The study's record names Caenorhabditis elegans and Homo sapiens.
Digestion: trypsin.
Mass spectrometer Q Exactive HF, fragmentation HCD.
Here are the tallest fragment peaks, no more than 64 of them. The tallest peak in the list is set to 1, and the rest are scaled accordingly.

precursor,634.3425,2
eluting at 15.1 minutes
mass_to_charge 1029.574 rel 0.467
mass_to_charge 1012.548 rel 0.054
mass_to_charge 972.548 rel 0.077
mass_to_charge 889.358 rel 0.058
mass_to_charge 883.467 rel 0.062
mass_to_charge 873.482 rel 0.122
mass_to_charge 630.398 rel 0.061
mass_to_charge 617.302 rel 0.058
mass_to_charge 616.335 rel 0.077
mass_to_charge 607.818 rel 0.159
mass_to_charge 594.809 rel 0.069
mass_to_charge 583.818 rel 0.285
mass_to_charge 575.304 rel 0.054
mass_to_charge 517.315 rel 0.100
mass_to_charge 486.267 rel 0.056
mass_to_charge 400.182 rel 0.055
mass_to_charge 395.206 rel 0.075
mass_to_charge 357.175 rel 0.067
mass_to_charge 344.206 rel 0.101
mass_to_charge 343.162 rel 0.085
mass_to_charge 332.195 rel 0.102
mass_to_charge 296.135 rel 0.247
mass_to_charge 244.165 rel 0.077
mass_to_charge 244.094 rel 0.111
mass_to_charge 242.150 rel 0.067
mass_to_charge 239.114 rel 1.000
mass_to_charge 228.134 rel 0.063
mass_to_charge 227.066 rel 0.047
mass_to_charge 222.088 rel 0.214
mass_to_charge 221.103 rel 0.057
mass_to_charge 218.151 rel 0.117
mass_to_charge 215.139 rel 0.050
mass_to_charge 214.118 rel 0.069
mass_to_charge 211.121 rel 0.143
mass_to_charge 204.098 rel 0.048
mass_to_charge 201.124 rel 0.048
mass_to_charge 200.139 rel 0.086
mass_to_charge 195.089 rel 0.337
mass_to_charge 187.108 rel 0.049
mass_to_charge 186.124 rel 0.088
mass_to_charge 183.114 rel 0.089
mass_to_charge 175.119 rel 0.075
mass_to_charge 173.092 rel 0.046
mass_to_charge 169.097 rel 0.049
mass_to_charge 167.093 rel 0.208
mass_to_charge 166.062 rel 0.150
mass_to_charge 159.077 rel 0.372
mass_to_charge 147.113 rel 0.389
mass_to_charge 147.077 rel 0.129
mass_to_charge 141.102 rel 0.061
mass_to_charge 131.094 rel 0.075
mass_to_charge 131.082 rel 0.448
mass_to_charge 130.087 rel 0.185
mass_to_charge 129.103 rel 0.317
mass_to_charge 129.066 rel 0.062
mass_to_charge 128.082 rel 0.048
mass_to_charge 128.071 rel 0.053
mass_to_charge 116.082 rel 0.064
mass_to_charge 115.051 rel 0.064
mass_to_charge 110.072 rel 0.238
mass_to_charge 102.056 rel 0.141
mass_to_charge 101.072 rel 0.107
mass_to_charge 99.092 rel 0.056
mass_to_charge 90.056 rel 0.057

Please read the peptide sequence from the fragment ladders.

For the precursor at m/z 634.3425 in charge state 2+, the neutral mass is 1266.670 Da.

y ladder, read from the C-terminal end, beginning with water plus a proton (19.018):
y1 147.113: +128.095 = K
y2 218.151: +71.038 = A
y3 332.195: +114.044 = N
y4 517.315: +185.120 = K(+57.02)
y5 630.398: +113.083 = L/I
y7 873.482: +243.084 = possibly D + Q, or E + N, or G + W
y8 972.548: +99.066 = V
y9 1029.574: +57.026 = G
Last y -> MH+ (whole peptide): 238.10 = possibly H + T

b series from the N-terminal end, starting value H+ (1.007):
b2 239.114: +238.107 = possibly H + T
b3 296.135: +57.021 = G
b4 395.206: +99.071 = V

Result: <238.107>GV<243.084>LK[Carbamidomethyl]NAK, incomplete where a mass is shown. Mass does not tell L from I, so L stands for either.

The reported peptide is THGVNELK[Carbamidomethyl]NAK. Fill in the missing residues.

- TH: calculated 238.107, observed 238.107
- NE: calculated 243.086, observed 243.084
The peptide's calculated mass is 1266.668 Da.

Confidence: 90%
Ion assignments: immonium E at 102.056 | immonium H at 110.072 | y1-H2O+ at 129.103 | y1-NH3+ at 130.087 | y1+ at 147.113 | int. HG-CO at 167.093 | int. VN-CO at 186.124 | int. HG at 195.089 | y2-H2O+ at 200.139 | y2-NH3+ at 201.124 | a2+ at 211.121 | int. VN at 214.118 | y2+ at 218.151 | b2-H2O+ at 221.103 | b2+ at 239.114 | int. NE at 244.094 | b3+ at 296.135 | y3+ at 332.195 | int. VNE at 343.162 | b4+ at 395.206 | int. GVNE at 400.182 | y4+ at 517.315 | y10-NH3++ at 575.304 | y10++ at 583.818 | y5+ at 630.398 | y7+ at 873.482 | y8+ at 972.548 | y9-NH3+ at 1012.548 | y9+ at 1029.574